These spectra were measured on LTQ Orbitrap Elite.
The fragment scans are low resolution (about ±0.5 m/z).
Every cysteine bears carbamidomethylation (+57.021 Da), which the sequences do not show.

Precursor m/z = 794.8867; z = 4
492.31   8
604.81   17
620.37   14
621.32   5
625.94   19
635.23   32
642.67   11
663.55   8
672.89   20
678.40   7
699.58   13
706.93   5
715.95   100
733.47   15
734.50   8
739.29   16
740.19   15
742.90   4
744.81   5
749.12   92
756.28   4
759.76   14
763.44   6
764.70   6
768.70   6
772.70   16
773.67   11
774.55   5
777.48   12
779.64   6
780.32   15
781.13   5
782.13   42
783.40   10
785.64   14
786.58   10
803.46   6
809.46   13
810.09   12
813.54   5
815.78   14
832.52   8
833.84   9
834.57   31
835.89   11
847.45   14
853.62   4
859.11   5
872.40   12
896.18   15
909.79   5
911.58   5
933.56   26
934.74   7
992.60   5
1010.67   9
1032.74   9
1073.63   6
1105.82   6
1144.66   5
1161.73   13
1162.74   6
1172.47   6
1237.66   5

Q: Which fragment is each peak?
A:
492.31  y4
620.37  y5
733.47  y6
834.57  y7
933.56  y8
1032.74  y9
1161.73  y10
803.46  b13²⁺
635.23  b15³⁺
715.95  b17³⁺
749.12  b18³⁺
782.13  b19³⁺
815.78  b20³⁺
1144.66  y10-NH3
777.48  y13-H2O²⁺
621.32  y5 iso1
734.50  y6 iso1
934.74  y8 iso1
1162.74  y10 iso1

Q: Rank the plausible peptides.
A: GREQSLQCRYPTEHCIEVVTLQSTER
ID confidence: 99%

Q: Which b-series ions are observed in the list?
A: b13, b15, b17, b18, b19 and b20.

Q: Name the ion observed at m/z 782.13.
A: The ion b19³⁺ gives the peak at m/z 782.13; it corresponds to the first 19 residues (GREQSLQCRYPTEHCIEVV), charge 3+.